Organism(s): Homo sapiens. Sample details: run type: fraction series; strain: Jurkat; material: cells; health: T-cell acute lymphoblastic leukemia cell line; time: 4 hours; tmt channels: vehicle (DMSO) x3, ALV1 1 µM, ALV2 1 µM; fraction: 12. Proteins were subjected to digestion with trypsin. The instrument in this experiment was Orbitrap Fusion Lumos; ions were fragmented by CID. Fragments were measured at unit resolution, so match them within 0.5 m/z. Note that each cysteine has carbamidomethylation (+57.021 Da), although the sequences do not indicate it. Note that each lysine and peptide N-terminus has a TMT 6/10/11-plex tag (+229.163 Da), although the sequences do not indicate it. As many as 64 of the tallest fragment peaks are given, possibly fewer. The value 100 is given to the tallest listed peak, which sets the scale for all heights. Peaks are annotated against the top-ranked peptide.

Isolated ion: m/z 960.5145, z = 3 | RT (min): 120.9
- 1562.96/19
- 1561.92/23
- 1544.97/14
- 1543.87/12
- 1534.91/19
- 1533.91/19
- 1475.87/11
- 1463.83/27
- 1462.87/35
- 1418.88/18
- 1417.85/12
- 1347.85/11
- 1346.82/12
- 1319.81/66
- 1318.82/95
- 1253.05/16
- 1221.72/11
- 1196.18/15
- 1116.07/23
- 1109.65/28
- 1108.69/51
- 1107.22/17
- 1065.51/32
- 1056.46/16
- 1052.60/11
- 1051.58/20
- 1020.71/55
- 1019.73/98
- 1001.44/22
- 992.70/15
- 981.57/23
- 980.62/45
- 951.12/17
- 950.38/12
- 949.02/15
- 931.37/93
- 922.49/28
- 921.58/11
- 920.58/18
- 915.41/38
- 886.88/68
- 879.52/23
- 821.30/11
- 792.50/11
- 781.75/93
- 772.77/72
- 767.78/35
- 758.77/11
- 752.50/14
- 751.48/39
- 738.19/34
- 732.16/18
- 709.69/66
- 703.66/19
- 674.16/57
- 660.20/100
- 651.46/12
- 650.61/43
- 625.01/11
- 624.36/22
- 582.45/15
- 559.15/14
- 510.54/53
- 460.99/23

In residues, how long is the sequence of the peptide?
It contains 23 residues.

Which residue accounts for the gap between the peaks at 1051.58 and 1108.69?
The gap equals 57.11 and corresponds to glycine (G), which has a residue mass of 57.02.

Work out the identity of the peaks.
650.61 -> y3, 751.48 -> y4, 879.52 -> y5, 980.62 -> y6, 1051.58 -> y7, 1108.69 -> y8, 1221.72 -> y9, 1318.82 -> y10, 660.20 -> y10++, 703.66 -> y11++, 1462.87 -> y12, 732.16 -> y12++, 1533.91 -> y13, 767.78 -> y13++, 931.37 -> y16++, 582.45 -> b3, 792.50 -> b5, 920.58 -> b6, 460.99 -> b6++, 1019.73 -> b7, 510.54 -> b7++, 559.15 -> b8++, 624.36 -> b9++, 1346.82 -> b10, 674.16 -> b10++, 1417.85 -> b11, 709.69 -> b11++, 738.19 -> b12++, 1561.92 -> b13, 781.75 -> b13++, 886.88 -> b15++, 915.41 -> b16++, 1001.44 -> b18++, 1065.51 -> b19++, 1116.07 -> b20++, 772.77 -> b13-H2O++, 821.30 -> b14-H2O++, 1253.05 -> b22++ or y22-H2O++, 651.46 -> y3 M+1, 752.50 -> y4 M+1, 921.58 -> b6 M+1, 981.57 -> y6 M+1, 1020.71 -> b7 M+1, 1052.60 -> y7 M+1, 1109.65 -> y8 M+1, 1319.81 -> y10 M+1, 1347.85 -> b10 M+1, 1463.83 -> y12 M+1, 1534.91 -> y13 M+1, 1562.96 -> b13 M+1

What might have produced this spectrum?
QHSPIQVPMVAGSPLGATQTCNK
Chance of being right: 98%

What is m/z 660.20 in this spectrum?
At m/z 660.20: y10++, corresponding to the last 10 residues (PLGATQTCNK), charge 2+.

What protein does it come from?
Protein BANP (BANP, Q8N9N5), residues 88 to 110.

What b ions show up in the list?
b3, b5, b6, b7, b8, b9, b10, b11, b12, b13, b15, b16, b18, b19 and b20.